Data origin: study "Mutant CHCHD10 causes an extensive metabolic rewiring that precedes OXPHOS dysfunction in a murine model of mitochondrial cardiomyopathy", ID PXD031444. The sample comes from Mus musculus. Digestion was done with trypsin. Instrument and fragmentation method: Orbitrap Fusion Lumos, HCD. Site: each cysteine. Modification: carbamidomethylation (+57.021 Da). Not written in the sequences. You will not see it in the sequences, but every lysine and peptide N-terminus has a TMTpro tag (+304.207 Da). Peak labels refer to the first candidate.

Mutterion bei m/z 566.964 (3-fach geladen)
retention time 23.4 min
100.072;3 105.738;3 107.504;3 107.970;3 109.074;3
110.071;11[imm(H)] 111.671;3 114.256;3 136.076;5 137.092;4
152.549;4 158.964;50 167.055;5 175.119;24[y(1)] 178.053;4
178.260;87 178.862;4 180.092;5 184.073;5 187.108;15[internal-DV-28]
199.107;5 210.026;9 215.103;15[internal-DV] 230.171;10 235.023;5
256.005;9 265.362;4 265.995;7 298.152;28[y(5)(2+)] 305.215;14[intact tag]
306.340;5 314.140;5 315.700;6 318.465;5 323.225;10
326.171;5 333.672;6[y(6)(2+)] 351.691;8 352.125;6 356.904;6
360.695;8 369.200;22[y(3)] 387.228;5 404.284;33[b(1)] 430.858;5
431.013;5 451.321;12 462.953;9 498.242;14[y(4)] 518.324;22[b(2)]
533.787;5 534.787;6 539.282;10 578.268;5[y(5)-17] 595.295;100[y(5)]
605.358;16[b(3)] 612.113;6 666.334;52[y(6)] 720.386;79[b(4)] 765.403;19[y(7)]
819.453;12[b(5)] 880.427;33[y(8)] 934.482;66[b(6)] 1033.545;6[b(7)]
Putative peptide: VNSDVDVAPEGHR
Estimated confidence: confident
Mods: only the fixed ones | Molecular formula: C65[13C]7H116N20[15N]2O25 | Backbone bonds with an ion: 11 of 12 | Protein: Multimerin-2 (Mmrn2, A6H6E2) | Position in protein: 497-509 | Species: Mus musculus | Neutral mass: 1697.870 Da | Stretches of unproven order: G11-H12